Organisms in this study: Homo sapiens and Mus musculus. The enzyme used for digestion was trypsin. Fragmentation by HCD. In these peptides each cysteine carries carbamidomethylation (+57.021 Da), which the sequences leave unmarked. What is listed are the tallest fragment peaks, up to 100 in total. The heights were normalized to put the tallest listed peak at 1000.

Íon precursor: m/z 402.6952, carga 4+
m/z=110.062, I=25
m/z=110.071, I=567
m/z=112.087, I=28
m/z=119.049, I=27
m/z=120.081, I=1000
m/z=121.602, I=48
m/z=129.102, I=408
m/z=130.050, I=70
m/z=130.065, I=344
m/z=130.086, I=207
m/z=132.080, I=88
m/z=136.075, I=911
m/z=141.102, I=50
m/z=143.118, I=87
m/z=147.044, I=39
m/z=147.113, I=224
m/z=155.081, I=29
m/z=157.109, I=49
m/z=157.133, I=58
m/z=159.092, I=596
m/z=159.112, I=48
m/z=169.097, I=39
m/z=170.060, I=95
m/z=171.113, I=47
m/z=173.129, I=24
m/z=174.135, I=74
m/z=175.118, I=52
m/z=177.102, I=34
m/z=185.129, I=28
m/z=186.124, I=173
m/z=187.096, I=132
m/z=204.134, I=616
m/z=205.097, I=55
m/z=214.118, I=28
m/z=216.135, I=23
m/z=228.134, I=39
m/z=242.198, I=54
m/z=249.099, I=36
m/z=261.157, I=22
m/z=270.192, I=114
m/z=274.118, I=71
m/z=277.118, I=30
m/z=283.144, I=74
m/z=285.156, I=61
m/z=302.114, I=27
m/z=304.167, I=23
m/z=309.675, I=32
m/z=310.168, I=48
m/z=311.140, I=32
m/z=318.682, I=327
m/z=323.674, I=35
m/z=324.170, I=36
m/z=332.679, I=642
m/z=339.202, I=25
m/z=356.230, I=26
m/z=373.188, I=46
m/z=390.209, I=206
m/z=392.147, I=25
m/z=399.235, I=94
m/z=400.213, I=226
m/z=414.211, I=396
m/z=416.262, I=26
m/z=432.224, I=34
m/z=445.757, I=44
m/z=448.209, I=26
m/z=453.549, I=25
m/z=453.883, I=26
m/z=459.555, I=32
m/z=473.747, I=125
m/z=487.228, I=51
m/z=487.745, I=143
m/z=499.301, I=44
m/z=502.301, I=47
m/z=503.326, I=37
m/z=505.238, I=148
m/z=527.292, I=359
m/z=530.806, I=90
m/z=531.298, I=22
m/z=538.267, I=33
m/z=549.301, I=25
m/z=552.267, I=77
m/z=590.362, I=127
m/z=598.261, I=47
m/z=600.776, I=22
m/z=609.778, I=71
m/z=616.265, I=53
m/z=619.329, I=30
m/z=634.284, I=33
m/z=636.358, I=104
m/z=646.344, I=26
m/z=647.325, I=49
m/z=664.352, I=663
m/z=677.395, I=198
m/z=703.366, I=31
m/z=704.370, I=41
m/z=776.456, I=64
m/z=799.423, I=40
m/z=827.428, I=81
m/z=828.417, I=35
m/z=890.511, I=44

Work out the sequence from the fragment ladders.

Since the precursor at m/z 402.6952 has charge 4+, its neutral mass is 1606.752 Da.

y ladder as read from the C-terminus, with water plus a proton (19.018) as the base:
y1 147.113: +128.095 = K
y2 204.134: +57.021 = G
y3 390.209: +186.075 = W
y4 505.238: +115.029 = D
y5 634.284: +129.046 = E
Subtract the last y ion from the whole peptide (MH+): 973.47 = a stretch that the mass alone does not identify

b fragments, read from the N-terminus, starting with one proton (1.007):
b2 270.192: +269.185 = maybe L/I + R; order not shown
b3 399.235: +129.043 = E
b4 527.292: +128.057 = Q
b5 664.352: +137.060 = H

The complement of y 634.284 lies 310.13 from b 664.352: maybe F + Y; order not shown

That gives <gap 269.185>EQH<gap 310.13>EDWGK; these steps do not settle the rest.

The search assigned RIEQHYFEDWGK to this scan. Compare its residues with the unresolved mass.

RI accounts for the 269.185 gap (calc. 269.185).
YF accounts for the 310.13 gap (calc. 310.132).
The whole peptide comes to 1606.753 Da, against 1606.752 measured.

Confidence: confident, 99%
Peaks accounted for:
imm. H 110.071
imm. R-NH3 112.087
imm. F 120.081
y1-H2O 129.102
y1-NH3 130.086
imm. Y 136.075
y1 147.113
imm. W 159.092
y2-H2O 186.124
y3-NH3 2+ 187.096
y2 204.134
a2 242.198
b2 270.192
DW-CO internal 274.118
FE internal 277.118
YF-CO internal 283.144
DW internal 302.114
YF internal 311.140
b5-H2O 2+ 323.674
b5 2+ 332.679
y3-NH3 373.188
y3 390.209
FED internal 392.147
b3 399.235
b6 2+ 414.211
y4-H2O 487.228
b7 2+ 487.745
a4 499.301
y4 505.238
b4 527.292
b8 2+ 552.267
b9-H2O 2+ 600.776
b9 2+ 609.778
y5 634.284
a5 636.358
b5-H2O 646.344
b5-NH3 647.325
b5 664.352
Likely also present: FGLNVSSISRK, charge 3, m/z 403.23; its peaks: b2 205.097, b4 432.224, y4 503.326, y5 590.362, y6 677.395, y7 776.456